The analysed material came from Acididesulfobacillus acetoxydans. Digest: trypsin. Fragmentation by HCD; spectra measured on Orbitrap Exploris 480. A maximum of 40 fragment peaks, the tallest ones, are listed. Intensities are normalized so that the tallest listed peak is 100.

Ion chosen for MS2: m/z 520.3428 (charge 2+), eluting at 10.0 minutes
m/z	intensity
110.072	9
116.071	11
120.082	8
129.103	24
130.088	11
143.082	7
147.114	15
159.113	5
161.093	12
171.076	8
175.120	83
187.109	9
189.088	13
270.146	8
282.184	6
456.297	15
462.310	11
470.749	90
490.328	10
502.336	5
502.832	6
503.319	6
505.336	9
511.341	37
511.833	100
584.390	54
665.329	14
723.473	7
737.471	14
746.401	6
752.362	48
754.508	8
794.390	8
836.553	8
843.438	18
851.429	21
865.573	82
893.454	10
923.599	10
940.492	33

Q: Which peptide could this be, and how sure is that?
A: VSLRPALKR, probable, 95%

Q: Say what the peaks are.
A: 175.120 y1 | 584.390 y5 | 187.109 b2 | 456.297 b4 | 737.471 b7 | 865.573 b8 | 723.473 y6-17 | 836.553 y7-17 | 282.184 b3-18 | 159.113 a2 | 511.341 prec-18^2 | 511.833 prec-17^2

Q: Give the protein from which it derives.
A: Small ribosomal subunit protein uS9 (rpsI, A0A8S0W201), residues 93 to 101.

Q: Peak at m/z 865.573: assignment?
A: m/z 865.573 is b8: the first 8 residues (VSLRPALK), charge 1+.

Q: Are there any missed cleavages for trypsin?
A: Cleavage was missed after K8, for a total of 1.